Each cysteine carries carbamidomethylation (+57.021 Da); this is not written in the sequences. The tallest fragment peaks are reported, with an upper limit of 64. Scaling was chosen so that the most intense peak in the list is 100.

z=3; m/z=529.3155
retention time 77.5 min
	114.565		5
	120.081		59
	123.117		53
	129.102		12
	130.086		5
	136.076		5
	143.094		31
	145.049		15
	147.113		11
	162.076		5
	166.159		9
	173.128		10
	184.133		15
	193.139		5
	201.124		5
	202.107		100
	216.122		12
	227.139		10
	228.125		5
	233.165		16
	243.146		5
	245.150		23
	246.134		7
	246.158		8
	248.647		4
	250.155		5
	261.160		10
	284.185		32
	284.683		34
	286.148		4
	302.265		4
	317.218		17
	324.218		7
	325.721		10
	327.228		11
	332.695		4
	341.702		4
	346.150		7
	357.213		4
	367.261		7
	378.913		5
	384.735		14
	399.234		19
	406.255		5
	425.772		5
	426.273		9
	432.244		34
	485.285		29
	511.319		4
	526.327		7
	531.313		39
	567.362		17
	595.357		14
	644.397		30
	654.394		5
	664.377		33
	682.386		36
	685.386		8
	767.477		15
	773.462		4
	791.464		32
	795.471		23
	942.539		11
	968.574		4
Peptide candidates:
- ERIPVSIFLVN[Deamidated]GIK - 0.99
Modifications: deamidation on N11; Elemental formula: C74H124N18O20; Monoisotopic mass: 1584.9239 Da; Neutral mass: 1584.925 Da
Labelled peaks:
  120.081 immonium F
  129.102 y1-H2O
  130.086 y1-NH3
  147.113 y1
  248.647 b4++
  286.148 b2
  317.218 y3
  332.695 b6-H2O++
  341.702 b6++
  399.234 b3
  432.244 y4
  531.313 y5
  567.362 a5
  595.357 b5
  644.397 y6
  654.394 a6
  664.377 b6-H2O
  682.386 b6
  767.477 a7
  791.464 y7
  795.471 b7
  942.539 b8

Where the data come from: Protease used: trypsin. Mass spectrometer: Q Exactive HF-X. Fragmentation method: HCD.